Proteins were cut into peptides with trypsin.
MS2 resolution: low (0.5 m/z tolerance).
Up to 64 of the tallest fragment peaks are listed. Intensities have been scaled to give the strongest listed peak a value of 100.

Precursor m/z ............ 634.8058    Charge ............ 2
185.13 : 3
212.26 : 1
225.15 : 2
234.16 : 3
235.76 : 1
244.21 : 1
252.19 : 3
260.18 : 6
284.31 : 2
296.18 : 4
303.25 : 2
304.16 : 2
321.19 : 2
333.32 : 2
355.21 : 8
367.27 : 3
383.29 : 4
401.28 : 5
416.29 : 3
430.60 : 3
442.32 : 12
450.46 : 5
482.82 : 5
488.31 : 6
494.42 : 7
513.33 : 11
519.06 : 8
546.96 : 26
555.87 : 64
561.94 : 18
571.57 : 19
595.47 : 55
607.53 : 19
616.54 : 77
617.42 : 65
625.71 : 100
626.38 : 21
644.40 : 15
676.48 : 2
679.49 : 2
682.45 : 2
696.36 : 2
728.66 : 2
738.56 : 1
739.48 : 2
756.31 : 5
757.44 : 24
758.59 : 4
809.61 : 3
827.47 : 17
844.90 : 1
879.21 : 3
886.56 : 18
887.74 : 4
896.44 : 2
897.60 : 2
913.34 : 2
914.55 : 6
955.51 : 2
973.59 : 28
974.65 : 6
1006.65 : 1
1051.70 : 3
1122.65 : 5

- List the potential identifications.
  GTHSELMASHAK
Posterior probability: 99%

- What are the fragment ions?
  - 442.32: y4
- 513.33: y5
- 644.40: y6
- 757.44: y7
- 886.56: y8
- 973.59: y9
- 555.87: y10++
- 296.18: b3
- 383.29: b4
- 756.31: b7
- 827.47: b8
- 914.55: b9
- 1122.65: b11
- 561.94: b11++
- 955.51: y9-H2O
- 546.96: y10-H2O++
- 494.42: b5-H2O
- 896.44: b9-H2O
- 355.21: y3 or a4
- 625.71: precursor-H2O++
- 758.59: y7 isotope
- 887.74: y8 isotope
- 974.65: y9 isotope

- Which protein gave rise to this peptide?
  ABC transporter ATP-binding protein (NWMN_0613, A0A0H3KEV4), residues 552 to 563.

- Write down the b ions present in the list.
  b3, b4, b7, b8, b9 and b11.

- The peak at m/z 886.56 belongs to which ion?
  m/z 886.56 is labelled y8, which refers to the last 8 residues (ELMASHAK), charge 1+.